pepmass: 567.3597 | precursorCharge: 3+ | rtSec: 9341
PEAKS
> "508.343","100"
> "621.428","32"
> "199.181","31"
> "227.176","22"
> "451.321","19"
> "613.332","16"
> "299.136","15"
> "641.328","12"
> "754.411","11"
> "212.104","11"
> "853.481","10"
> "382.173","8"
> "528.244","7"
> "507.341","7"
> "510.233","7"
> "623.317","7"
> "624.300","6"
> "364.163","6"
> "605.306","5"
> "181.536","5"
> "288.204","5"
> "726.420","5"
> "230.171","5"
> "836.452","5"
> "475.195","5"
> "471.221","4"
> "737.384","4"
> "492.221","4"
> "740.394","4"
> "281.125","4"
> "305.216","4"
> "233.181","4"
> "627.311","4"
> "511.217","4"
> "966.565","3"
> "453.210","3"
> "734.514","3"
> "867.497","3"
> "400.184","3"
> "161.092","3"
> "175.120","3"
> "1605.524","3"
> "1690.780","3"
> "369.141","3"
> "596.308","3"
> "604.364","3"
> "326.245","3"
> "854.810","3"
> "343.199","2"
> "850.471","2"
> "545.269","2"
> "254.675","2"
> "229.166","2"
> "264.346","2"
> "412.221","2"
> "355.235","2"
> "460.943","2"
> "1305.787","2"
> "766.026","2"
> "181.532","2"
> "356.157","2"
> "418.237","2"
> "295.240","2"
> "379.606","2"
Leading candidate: IIVPNSTAGLIIGK(tmtpro)
Probability: 65%
Alternatives: LIVPNSTAGLIIGK(tmtpro) (prob. 30%)
Mass alone cannot separate the I and L versions.
Precursor neutral mass: 1699.057 Da
Peak labels under the best match:
y1 +K(tmtpro)	451.321
y2 +G	508.343
y2++	254.675
y3 +I	621.428
y4 +I	734.514
b2 +II	227.176
b3 +V	326.245
b9	853.481
b10 +L	966.565
b9-NH3	836.452
a2	199.181
internal PN	212.104
internal PNS-H2O	281.125
internal PNS	299.136
internal TAGL	343.199
internal AGLI	355.235
internal PNST	400.184
internal PNSTA	471.221
internal PNSTAG	528.244
intact tag	305.216

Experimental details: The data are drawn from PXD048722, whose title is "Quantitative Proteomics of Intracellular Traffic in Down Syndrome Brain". Sample species: Mus musculus. Cortex synaptic (Triton-insoluble) fraction; urea/thiourea extraction, barocycler trypsin digestion, TMTpro 16plex labelling, high-pH reversed-phase fractionation with concatenation; nanoLC C18 on Orbitrap Eclipse with FAIMS (CV -45/-60/-75), HCD MS2. Conditions of this sample: strain: Ts65Dn x B6C3F1 offspring; material: cerebral cortex synaptic fraction; extract: Triton-insoluble synaptic fraction. Digestion enzyme: trypsin.